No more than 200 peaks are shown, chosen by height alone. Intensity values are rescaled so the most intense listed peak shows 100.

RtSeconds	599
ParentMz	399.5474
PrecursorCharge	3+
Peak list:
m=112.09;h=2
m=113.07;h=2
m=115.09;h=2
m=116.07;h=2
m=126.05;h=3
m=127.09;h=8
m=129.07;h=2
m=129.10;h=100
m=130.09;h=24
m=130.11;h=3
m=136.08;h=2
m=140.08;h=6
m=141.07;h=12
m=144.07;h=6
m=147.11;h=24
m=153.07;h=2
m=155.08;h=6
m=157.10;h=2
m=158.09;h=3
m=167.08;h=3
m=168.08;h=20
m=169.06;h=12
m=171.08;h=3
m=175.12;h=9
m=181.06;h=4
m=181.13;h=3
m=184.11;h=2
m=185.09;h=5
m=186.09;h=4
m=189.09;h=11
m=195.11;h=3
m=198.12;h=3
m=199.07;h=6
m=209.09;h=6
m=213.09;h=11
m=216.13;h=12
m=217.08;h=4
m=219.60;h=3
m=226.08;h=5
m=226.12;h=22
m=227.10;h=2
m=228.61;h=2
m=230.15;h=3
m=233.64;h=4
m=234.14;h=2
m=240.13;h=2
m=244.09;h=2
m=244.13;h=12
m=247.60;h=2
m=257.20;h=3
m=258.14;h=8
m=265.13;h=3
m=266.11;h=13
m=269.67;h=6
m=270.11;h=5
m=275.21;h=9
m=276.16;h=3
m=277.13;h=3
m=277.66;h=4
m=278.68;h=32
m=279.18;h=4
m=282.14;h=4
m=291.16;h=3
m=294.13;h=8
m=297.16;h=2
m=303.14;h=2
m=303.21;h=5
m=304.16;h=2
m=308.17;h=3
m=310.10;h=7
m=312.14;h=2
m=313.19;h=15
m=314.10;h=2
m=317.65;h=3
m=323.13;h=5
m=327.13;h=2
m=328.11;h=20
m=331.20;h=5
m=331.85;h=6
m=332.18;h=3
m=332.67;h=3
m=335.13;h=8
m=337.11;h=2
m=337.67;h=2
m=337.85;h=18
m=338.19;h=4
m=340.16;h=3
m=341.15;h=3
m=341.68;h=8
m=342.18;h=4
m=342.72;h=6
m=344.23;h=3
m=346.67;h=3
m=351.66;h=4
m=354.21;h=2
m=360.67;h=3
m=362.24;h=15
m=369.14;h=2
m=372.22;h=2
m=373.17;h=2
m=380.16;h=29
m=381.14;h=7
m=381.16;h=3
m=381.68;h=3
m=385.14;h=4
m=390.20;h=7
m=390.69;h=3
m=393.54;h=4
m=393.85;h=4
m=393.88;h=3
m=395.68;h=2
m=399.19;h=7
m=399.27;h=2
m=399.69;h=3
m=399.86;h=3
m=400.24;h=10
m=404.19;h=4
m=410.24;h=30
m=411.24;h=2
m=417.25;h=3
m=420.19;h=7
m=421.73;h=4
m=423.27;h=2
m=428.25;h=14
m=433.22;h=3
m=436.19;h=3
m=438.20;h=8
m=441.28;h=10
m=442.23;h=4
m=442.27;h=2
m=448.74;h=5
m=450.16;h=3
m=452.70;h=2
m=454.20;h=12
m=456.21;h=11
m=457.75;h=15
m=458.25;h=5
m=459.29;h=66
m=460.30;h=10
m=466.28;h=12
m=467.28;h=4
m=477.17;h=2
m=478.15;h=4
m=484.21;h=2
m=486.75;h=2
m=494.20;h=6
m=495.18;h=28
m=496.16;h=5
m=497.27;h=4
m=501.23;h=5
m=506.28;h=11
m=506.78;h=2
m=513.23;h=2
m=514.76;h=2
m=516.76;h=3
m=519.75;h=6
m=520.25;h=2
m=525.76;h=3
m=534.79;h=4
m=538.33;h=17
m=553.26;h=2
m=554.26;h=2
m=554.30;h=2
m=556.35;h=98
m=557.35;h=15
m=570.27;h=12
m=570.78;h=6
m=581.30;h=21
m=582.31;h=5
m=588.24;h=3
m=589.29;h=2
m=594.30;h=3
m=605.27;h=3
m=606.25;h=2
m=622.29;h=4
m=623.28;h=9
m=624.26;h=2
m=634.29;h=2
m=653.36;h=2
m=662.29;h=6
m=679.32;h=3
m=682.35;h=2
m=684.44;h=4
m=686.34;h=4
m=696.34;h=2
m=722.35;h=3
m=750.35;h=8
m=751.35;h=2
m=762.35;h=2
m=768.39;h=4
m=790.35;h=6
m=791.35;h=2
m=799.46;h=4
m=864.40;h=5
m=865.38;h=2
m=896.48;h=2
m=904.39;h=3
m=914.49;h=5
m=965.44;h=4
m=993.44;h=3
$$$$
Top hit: QGPDDKPPSKK (confidence 99%)
Mods: none; Formula: C51H85N15O18; Theoretical neutral mass: 1195.6197 Da; Mass error: +0.6 ppm; Bonds covered: 10 of 10; From protein: A-kinase anchor protein 3 (AKAP3, O75969); Location: 228-238
Fragment annotation: {"147.11": "y1", "275.21": "y2", "362.24": "y3", "459.29": "y4", "230.15": "y4 2+", "556.35": "y5", "278.68": "y5 2+", "684.44": "y6", "342.72": "y6 2+", "799.46": "y7", "914.49": "y8", "457.75": "y8 2+", "506.28": "y9 2+", "337.85": "y9 3+", "534.79": "y10 2+", "186.09": "b2", "525.76": "b10 2+", "129.10": "y1-H2O", "130.09": "y1-NH3", "257.20": "y2-H2O", "344.23": "y3-H2O", "441.28": "y4-H2O", "442.27": "y4-NH3", "538.33": "y5-H2O", "269.67": "y5-H2O 2+", "896.48": "y8-H2O", "448.74": "y8-H2O 2+", "497.27": "y9-H2O 2+", "168.08": "b2-H2O", "169.06": "b2-NH3", "265.13": "b3-H2O", "266.11": "b3-NH3", "380.16": "b4-H2O", "381.14": "b4-NH3", "495.18": "b5-H2O", "496.16": "b5-NH3", "623.28": "b6-H2O", "624.26": "b6-NH3", "312.14": "b6-H2O 2+", "360.67": "b7-H2O 2+", "516.76": "b10-H2O 2+", "158.09": "a2", "393.54": "parent-H2O 3+", "127.09": "internal GP-CO", "155.08": "internal GP", "157.10": "internal PS-CO", "167.08": "internal PS-H2O", "185.09": "internal PS", "195.11": "internal PP", "198.12": "internal SK-H2O", "213.09": "internal PD", "216.13": "internal SK", "244.13": "internal DK", "270.11": "internal GPD", "282.14": "internal PPS", "313.19": "internal PSK", "328.11": "internal PDD", "385.14": "internal GPDD", "410.24": "internal KPPS", "456.21": "internal PDDK", "553.26": "internal PDDKP", "130.11": "y1-H2O isotope", "279.18": "y5 2+ isotope", "338.19": "y9 3+ isotope", "381.16": "b4-H2O isotope", "393.88": "parent-H2O 3+ isotope", "411.24": "internal KPPS isotope", "458.25": "y8 2+ isotope", "460.30": "y4 isotope", "506.78": "y9 2+ isotope", "557.35": "y5 isotope"}

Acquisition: Species sampled: Homo sapiens. Conditions of this sample: clinical group: histologically normal; time: adult; material: testis; extract: basic reversed-phase peptide fractionation; method: basic reversed-phase fractionation, LTQ Orbitrap Elite; fraction: 07. Protein cleavage by trypsin. Peptides were fragmented with HCD.